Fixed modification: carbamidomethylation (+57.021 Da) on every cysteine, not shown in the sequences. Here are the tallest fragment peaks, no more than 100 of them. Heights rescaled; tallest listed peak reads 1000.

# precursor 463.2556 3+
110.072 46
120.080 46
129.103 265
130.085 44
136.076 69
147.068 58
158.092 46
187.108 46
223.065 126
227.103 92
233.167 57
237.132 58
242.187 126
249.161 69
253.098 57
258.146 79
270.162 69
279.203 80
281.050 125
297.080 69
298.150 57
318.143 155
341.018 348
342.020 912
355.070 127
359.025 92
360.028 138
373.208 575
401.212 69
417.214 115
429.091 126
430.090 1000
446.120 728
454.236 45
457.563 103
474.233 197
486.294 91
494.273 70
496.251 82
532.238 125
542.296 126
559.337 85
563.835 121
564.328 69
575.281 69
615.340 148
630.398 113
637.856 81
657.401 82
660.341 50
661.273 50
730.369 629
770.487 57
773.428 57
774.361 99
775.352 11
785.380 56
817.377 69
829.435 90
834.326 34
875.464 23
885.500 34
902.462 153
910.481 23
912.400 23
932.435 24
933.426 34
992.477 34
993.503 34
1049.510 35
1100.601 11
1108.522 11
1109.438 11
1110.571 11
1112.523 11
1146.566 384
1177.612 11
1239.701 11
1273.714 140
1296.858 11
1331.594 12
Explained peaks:
y3 +PEK: 373.208
y3²⁺: 187.108
y4 +I: 486.294
y5 +E: 615.340
y6 +D: 730.369
y7 +V: 829.435
y8 +Y: 992.477
y9 +G: 1049.510
y10 +P: 1146.566
b2 +LK: 242.187
b7: 773.428
b8 +E: 902.462
y1-H2O: 129.103
y1-NH3: 130.085
y2-H2O: 258.146
b5-NH3: 542.296
internal-PGY: 318.143
internal-PGYV: 417.214
internal-PGYVD: 532.238
Y immonium: 136.076
Proposed peptide: LKPGYVDEIPEK
Reliability: secure
PTMs: none
Elemental formula: C64H102N14O20
Theoretical neutral mass: 1386.7395 Da
Precursor mass error: +3.9 ppm
Share of listed intensity explained: 34%
Backbone bonds with an ion: 8 of 11
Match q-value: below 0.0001
From protein: Glutathione S-transferase (F1SL35)
Protein positions: 161-172
Precursor neutral mass: 1386.745 Da
Order not fixed by the main ion series: L1-K2, P10-K12

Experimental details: Species of origin: Sus scrofa domesticus. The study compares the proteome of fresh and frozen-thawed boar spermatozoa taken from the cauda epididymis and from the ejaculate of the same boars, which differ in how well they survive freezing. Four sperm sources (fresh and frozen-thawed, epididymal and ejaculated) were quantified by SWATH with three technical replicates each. Enzyme: trypsin. Instrument: TripleTOF 5600.